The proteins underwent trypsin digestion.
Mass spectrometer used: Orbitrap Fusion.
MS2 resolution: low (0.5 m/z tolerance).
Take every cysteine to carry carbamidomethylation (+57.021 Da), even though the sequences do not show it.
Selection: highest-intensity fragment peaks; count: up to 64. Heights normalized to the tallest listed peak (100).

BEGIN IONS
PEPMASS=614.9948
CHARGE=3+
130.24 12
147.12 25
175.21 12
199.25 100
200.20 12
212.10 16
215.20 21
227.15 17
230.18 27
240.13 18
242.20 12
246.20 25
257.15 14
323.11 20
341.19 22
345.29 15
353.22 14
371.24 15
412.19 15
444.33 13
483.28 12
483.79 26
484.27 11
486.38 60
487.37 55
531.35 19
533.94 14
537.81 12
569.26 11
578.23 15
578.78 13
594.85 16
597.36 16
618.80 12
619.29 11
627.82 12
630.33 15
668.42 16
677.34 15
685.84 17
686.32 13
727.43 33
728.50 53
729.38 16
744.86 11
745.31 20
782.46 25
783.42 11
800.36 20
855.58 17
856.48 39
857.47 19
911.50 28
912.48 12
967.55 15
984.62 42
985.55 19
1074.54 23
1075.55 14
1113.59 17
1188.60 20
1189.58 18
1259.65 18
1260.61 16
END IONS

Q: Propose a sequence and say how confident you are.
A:
1. LIQTQANYENHSVVVK: confident, 99%

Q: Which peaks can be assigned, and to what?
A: 147.12: y1, 199.25: a2, 227.15: b2, 246.20: y2, 345.29: y3, 444.33: y4, 531.35: y5, 537.81: y9²⁺, 594.85: y10²⁺, 630.33: y11²⁺, 668.42: y6, 744.86: y13²⁺, 782.46: y7, 783.42: y7 M+1, 856.48: y15-H2O²⁺, 911.50: y8, 912.48: y8 M+1, 1074.54: y9, 1075.55: y9 M+1, 1188.60: y10, 1189.58: y10 M+1, 1259.65: y11, 1260.61: y11 M+1

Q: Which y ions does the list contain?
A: y1, y2, y3, y4, y5, y6, y7, y8, y9, y10, y11 and y13.

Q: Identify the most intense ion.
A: m/z 199.25 represents a2, namely the first 2 residues (LI), charge 1+, minus CO.